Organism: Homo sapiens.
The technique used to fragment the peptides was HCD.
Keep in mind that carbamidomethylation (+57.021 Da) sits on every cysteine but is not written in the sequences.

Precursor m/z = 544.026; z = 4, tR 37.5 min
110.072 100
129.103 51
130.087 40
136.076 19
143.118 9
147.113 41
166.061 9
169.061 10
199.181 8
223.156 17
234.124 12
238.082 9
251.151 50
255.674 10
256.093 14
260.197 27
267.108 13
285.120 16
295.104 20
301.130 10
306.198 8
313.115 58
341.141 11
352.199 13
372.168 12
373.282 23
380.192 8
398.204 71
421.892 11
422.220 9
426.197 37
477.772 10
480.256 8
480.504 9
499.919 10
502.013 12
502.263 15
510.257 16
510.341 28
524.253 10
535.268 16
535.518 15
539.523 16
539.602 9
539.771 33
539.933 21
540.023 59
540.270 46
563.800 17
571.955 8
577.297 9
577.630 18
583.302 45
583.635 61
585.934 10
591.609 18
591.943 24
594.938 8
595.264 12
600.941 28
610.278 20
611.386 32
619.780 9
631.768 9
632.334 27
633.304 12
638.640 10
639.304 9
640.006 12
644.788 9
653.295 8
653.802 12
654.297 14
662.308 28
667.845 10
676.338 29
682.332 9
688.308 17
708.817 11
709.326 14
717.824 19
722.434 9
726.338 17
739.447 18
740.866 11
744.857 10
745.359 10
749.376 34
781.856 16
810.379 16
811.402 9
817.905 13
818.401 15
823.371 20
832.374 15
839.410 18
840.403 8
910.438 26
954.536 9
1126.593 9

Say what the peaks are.
y1 +K: 147.11
y2 +L: 260.20
y3 +L: 373.28
y4 +H: 510.34
y4++: 255.67
y5 +T: 611.39
y5++: 306.20
y6 +Q: 739.45
y8 +SQ: 954.54
y8++: 477.77
y10 +GD: 1126.59
y10++: 563.80
y11++ +H: 632.33
y11+++: 421.89
y12++ +A: 667.85
y13++ +Y: 749.38
y13+++: 499.92
y14++ +H: 817.91
y15+++ +L: 583.30
y17+++ +GI: 640.01
y17++++: 480.26
y18++++ +S: 502.01
b2 +(pyro)-QG: 169.06
b3 +S: 256.09
b4 +G: 313.12
b5 +I: 426.20
b7 +LH: 676.34
b8 +Y: 839.41
b9 +A: 910.44
b10++ +H: 524.25
b12++ +GD: 610.28
b13++ +S: 653.80
b14++ +Q: 717.82
b15++ +Q: 781.86
b16++ +T: 832.37
b17+++ +H: 600.94
b18+++ +L: 638.64
y1-H2O: 129.10
y1-NH3: 130.09
y13-NH3++: 740.87
b3-H2O: 238.08
b4-H2O: 295.10
b13-H2O++: 644.79
b14-H2O++: 708.82
b16-H2O++: 823.37
a4: 285.12
a5: 398.20
parent-H2O++++: 539.52
parent-NH3++++: 539.77
internal-LH-CO: 223.16
internal-LH: 251.15
internal-HY: 301.13
internal-THL: 352.20
internal-HYA: 372.17
imm. H: 110.07
imm. Y: 136.08
y17++++ isotope: 480.50
y18++++ isotope: 502.26
parent-NH3++++ isotope: 540.02
parent-NH3++++ 2nd isotope: 540.27
y15+++ isotope: 583.64
b13++ isotope: 654.30
y14++ isotope: 818.40

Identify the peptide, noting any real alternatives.
(pyro)-QGSGILHYAHGDSQQTHLLK
Match confidence: high, 99%